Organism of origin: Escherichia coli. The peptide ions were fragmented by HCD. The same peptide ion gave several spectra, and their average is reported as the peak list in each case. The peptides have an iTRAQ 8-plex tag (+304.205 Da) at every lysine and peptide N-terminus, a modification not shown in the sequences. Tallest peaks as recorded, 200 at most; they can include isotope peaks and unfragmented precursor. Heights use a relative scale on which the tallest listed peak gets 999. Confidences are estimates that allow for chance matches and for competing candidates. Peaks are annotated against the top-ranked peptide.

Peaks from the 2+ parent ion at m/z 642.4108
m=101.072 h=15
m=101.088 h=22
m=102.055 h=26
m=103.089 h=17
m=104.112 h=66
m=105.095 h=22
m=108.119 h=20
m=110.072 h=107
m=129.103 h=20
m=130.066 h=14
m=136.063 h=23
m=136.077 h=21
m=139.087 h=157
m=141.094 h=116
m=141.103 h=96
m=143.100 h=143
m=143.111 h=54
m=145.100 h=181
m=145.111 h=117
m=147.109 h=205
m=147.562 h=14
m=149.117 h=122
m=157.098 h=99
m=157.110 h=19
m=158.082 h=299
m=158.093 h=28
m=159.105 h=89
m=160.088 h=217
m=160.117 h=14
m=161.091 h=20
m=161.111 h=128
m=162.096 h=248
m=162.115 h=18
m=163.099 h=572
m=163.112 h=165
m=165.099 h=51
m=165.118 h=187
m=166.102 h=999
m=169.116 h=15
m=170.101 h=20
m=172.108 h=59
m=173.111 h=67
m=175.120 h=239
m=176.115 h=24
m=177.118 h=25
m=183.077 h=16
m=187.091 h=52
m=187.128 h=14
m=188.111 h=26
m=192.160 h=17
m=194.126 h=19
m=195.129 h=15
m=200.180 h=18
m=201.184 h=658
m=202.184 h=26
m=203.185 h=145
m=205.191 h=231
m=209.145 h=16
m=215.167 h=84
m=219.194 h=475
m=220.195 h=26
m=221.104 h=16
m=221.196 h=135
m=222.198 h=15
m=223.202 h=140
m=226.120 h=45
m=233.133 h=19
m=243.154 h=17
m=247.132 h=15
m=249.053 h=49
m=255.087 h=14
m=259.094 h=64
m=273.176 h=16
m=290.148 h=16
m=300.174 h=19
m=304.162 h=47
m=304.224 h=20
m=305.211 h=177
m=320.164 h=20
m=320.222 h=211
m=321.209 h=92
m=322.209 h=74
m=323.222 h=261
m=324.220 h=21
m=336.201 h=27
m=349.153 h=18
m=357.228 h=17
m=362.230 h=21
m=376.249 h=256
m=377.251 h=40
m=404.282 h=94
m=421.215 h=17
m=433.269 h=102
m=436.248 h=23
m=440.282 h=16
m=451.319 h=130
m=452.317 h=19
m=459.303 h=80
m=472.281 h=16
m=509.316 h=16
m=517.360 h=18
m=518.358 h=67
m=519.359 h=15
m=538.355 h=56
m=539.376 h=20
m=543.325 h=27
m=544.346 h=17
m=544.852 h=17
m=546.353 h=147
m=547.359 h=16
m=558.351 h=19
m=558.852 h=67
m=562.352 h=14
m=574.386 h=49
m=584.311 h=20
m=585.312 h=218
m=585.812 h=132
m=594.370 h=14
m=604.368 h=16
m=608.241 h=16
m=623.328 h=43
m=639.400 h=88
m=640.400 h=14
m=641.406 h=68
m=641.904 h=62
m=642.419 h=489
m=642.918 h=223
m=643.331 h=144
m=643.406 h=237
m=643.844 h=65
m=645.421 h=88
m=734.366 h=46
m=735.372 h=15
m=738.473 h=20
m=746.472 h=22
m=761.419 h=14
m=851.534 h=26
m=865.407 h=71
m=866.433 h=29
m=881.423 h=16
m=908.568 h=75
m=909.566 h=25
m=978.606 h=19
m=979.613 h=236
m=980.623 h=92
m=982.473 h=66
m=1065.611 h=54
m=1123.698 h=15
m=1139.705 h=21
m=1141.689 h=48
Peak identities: intact tag 305.211, b1 376.249, b1 13C 377.251, b2 433.269, y1 451.319, y1 13C 452.317, a3 518.358, a3 13C 519.359, y2 538.355, b3 546.353, b3 13C 547.359, y3 639.400, y3 13C 640.400, b4 645.421, y4 738.473, b5 746.472, y5 851.534, y6 908.568, y6 13C 909.566
Matches: {"AGLVTSK": "90%"}
Formula: C43[13C]14H102N14[15N]2O16
Calculated mass: 1282.8070 Da
Cleavages seen: 6 of 6
Source protein: Uncharacterized protein YaiL (yaiL, P51024)
Position in protein: 13-19